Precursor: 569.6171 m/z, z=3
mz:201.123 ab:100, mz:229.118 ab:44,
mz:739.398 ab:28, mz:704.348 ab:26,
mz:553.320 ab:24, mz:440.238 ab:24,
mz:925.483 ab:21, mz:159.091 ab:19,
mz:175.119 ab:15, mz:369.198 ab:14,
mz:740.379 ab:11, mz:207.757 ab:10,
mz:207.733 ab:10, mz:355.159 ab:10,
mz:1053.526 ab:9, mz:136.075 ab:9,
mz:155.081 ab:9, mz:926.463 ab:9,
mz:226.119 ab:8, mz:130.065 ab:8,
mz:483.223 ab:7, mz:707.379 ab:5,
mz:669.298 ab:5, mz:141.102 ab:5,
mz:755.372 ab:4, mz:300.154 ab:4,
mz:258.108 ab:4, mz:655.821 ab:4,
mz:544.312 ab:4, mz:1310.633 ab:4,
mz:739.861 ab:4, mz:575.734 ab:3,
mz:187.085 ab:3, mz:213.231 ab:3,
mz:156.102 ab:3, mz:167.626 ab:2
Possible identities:
- DIAPGAEQWWLAGHR | 99%
Molecular formula: C78H111N23O21; Calculated mass: 1705.8325 Da; Protein: Nicotinate-nucleotide--dimethylbenzimidazole phosphoribosyltransferase (RAM_36160, A0A9R0UCF0); Organism: Amycolatopsis mediterranei; Neutral mass: 1705.829 Da
Interpreted peaks: 175.119 y1; 369.198 y3; 440.238 y4; 553.320 y5; 739.398 y6; 925.483 y7; 1053.526 y8; 1310.633 y11; 655.821 y11++; 704.348 y12++; 739.861 y13++; 229.118 b2; 300.154 b3; 201.123 a2; 155.081 internal PG; 226.119 internal APG; 258.108 internal EQ; 355.159 internal PGAE; 669.298 internal PGAEQW; 159.091 imm. W

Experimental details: Sample from Amycolatopsis mediterranei S699. Recorded for this sample: material: cells. The peptides result from digestion with trypsin. Acquisition instrument: Q Exactive.